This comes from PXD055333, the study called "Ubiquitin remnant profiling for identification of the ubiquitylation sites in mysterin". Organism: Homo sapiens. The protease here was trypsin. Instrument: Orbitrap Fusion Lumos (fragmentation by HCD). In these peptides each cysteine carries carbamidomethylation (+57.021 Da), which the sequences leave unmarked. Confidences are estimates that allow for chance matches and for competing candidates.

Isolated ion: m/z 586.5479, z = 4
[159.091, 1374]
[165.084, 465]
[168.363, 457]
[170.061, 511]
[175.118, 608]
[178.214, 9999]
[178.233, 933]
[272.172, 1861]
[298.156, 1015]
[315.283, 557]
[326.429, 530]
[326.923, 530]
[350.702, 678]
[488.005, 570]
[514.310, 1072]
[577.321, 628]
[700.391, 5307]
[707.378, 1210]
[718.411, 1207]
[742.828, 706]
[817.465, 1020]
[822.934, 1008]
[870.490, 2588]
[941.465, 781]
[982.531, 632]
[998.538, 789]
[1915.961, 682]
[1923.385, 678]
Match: WKPPM[+15.9949]IDNPSYQGIWK[+114.0429]PR - fairly confident
Mods: oxidation on M5 and a diglycine remnant of ubiquitin on K16
Chemical formula: C108H159N29O28S
Calculated monoisotopic mass: 2342.1630 Da
Intensity explained: 40%
Bond coverage: 6 of 17
Source protein: Calnexin (CANX, P27824)
Protein positions: 383-400
Measured neutral mass: 2342.162 Da
Labelled peaks:
ion	m/z
y4	700.391
y6	870.490
y2	272.172
immonium W	159.091
y3	514.310
b2-NH3	298.156
y7	998.538
y4^2	350.702
y1	175.118